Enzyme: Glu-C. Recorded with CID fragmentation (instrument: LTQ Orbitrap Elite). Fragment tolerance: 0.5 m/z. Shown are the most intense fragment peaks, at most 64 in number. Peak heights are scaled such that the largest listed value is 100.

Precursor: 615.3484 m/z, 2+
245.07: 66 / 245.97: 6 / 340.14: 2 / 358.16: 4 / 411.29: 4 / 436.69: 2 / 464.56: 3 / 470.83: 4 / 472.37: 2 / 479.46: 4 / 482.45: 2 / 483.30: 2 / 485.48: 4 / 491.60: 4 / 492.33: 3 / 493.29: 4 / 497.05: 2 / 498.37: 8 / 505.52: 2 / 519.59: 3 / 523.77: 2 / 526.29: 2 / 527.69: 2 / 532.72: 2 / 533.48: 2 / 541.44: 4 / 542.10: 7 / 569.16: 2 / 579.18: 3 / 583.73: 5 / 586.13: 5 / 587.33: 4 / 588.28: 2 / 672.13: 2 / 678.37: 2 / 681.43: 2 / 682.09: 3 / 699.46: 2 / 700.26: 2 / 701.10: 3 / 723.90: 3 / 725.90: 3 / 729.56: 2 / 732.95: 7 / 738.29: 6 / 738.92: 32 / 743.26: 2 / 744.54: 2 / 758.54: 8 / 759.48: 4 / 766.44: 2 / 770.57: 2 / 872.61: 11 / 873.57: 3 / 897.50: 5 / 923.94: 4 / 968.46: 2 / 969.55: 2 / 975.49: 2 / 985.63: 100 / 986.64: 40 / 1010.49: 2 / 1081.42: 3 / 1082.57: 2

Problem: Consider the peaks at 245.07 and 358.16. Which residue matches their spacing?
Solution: A residue mass of 113.08, that of leucine or isoleucine (L/I), matches the observed gap of 113.09.

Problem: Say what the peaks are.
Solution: 245.07: y_2, 358.16: y_3, 498.37: b_4, 758.54: b_6, 872.61: b_7, 985.63: b_8, 340.14: y_3-H2O, 759.48: b_6 isotope, 873.57: b_7 isotope, 986.64: b_8 isotope

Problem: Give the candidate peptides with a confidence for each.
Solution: VLERIFNIPE - firm, 99%

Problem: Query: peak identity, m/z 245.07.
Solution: m/z 245.07 is due to y_2, that is, the last 2 residues (PE), charge 1+.

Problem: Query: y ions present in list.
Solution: y2 and y3.

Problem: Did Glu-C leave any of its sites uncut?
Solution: 1 left uncut: after E3.